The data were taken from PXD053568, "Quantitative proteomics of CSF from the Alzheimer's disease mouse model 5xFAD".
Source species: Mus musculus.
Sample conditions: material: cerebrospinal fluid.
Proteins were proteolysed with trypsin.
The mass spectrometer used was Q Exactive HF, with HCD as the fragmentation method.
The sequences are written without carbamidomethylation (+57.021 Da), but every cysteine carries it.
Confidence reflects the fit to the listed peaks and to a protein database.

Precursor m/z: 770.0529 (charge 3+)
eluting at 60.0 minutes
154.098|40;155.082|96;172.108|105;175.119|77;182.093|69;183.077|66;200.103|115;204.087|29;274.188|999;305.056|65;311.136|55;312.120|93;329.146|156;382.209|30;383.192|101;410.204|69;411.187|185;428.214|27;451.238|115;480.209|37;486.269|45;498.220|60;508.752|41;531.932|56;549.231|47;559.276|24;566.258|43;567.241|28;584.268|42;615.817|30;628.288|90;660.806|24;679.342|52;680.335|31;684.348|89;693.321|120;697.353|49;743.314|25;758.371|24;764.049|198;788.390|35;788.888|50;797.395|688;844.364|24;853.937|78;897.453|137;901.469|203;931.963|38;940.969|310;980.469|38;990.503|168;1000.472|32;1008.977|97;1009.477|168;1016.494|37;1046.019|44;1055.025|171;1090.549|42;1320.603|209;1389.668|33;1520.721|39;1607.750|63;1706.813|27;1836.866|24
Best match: QAEVSSIPEHLTN(+0.98)CVRPDVR
Match confidence: 99%
Also possible: nothing close
Chemical formula: C96H158N30O34S
Calculated monoisotopic mass: 2307.1277 Da
Share of listed intensity explained: 80%
Protein's organism: Mus musculus
Observed mass: 2307.137 Da
Assigned peaks:
  274.19 y2
  797.40 y13(2+)
  940.97 y16(2+)
  901.47 y7
  764.05 parent-18(3+)
  411.19 b4-17
  1055.03 y18(2+)
  990.50 y17(2+)
  1009.48 b18-17(2+)
  329.15 b3
  897.45 y15(2+)
  693.32 internal PEHLTN(+0.98)
  200.10 b2
  451.24 y7(2+)
  172.11 a2
  1008.98 b18-18(2+)
  312.12 b3-17
  684.35 y11(2+)
  853.94 y14(2+)
  175.12 y1
  410.20 b4-18
  182.09 b2-18
  183.08 b2-17
  498.22 b5-17
  311.14 b3-18
  788.89 y13-17(2+)
  697.35 b7-18
  486.27 y4
  1046.02 y18-18(2+)
  584.27 b6-18
  1090.55 y19(2+)
  508.75 y8(2+)
  931.96 y16-18(2+)
  1016.49 y8
  788.39 y13-18(2+)
  1389.67 b13-18
  615.82 y10(2+)
  428.21 b4
  559.28 y9(2+)